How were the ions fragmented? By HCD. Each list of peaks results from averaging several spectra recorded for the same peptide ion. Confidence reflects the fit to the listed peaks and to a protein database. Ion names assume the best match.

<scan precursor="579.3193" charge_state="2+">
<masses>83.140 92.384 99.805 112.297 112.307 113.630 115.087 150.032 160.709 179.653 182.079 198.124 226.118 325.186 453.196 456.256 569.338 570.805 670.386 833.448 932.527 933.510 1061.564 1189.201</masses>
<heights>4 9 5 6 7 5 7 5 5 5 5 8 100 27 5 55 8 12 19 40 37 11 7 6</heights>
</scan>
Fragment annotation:
198.12 → a2+
226.12 → b2+
325.19 → b3+
456.26 → y4+
569.34 → y5+
570.81 → precursor-NH3++
670.39 → y6+
833.45 → y7+
Sequences that fit: {"PQVYTLPPSR": 0.99}
Modifications: none; Elemental formula: C53H84N14O15; Calculated mass: 1156.6241 Da; Bonds covered: 5 of 9; Order not fixed by the main ion series: P1-Q2, P7-R10